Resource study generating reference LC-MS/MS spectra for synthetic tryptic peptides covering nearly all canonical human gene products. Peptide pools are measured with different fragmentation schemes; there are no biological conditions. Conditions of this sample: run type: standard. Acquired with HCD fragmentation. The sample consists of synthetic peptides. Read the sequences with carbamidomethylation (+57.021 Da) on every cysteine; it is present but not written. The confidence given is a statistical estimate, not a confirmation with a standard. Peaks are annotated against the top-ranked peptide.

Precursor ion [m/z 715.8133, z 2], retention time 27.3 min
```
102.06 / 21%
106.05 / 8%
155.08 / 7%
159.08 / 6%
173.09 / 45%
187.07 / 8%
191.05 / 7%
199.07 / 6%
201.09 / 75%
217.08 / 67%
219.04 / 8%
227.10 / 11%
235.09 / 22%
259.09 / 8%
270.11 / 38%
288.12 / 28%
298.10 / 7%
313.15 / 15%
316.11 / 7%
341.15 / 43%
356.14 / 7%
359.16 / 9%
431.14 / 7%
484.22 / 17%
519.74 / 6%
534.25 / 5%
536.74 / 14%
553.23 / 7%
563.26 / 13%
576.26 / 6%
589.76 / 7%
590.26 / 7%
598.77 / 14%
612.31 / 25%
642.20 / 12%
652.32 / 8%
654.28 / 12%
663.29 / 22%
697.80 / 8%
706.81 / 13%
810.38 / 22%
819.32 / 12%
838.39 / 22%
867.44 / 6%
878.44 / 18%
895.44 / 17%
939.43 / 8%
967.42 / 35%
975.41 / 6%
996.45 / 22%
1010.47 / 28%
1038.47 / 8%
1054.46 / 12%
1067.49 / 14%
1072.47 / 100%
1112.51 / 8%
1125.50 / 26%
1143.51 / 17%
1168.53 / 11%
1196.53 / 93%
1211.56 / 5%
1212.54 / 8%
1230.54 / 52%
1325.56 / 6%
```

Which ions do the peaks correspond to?
y1 106.05 | y2 235.09 | y7 819.32 | y8 975.41 | y9 1072.47 | y9^2+ 536.74 | y10 1143.51 | y11 1230.54 | b2 201.09 | b3 288.12 | b4 359.16 | b6 612.31 | b8 895.44 | b9 1010.47 | b10 1067.49 | b10^2+ 534.25 | b11 1196.53 | b11^2+ 598.77 | b12^2+ 663.29 | y2-H2O 217.08 | y9-H2O 1054.46 | y10-H2O 1125.50 | y10-H2O^2+ 563.26 | y11-H2O 1212.54 | b3-H2O 270.11 | b4-H2O 341.15 | b11-H2O^2+ 589.76 | b11-NH3^2+ 590.26 | b12-H2O^2+ 654.28 | a2 173.09 | a8 867.44 | prec-H2O^2+ 706.81 | internal SA 159.08 | internal GE 187.07 | internal EE 259.09 | internal GEE-H2O 298.10 | internal GEE 316.11 | internal DGEE 431.14 | internal PRPWD 652.32 | imm(E) 102.06

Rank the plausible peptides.
AESAPRPWDGEES (prob. 99%)

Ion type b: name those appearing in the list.
b2, b3, b4, b6, b8, b9, b10, b11 and b12.

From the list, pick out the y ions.
y1, y2, y7, y8, y9, y10 and y11.

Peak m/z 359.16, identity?
The annotation at m/z 359.16 is b4, which stands for the first 4 residues (AESA), charge 1+.

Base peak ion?
m/z 1072.47 corresponds to y9, i.e. the last 9 residues (PRPWDGEES), charge 1+.